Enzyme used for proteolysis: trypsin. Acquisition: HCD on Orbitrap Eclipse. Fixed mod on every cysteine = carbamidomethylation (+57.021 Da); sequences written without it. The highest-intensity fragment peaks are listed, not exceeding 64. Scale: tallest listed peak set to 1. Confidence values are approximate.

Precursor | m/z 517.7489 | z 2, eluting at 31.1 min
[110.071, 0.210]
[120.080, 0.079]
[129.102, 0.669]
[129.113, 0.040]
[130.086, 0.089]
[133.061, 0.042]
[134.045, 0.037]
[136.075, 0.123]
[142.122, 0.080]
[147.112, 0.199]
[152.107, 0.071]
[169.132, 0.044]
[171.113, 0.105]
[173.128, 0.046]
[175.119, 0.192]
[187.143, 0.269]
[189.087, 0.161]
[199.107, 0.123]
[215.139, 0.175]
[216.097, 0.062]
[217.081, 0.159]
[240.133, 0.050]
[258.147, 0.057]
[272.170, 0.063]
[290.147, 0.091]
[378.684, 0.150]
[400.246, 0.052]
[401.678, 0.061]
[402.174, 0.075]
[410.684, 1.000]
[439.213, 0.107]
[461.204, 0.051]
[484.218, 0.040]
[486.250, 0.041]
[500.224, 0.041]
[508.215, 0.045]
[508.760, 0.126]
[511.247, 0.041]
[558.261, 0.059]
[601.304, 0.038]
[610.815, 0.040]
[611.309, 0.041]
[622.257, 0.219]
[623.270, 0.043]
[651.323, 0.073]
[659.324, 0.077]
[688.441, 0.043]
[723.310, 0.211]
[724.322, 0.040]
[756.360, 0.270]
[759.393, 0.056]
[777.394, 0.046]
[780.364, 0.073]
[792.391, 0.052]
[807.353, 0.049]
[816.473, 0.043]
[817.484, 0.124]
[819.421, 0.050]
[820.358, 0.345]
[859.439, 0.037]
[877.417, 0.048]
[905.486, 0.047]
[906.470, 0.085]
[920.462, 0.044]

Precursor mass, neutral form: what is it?
From (m/z − 1.00728) × 2 we get 1033.483 Da.

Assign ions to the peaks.
175.119 y1 | 508.215 y4 | 622.257 y5 | 723.310 y6 | 820.358 y7 | 410.684 y7^2+ | 461.204 y8^2+ | 215.139 b2 | 558.261 y5-64 | 756.360 y7-64 | 378.684 y7-64^2+ | 401.678 y7-18^2+ | 402.174 y7-17^2+ | 187.143 a2 | 129.113 imm. R

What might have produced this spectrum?
LTPTNGEM(+15.99)R
Est. probability: 0.99
Alternatives: nothing close

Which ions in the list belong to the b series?
b2.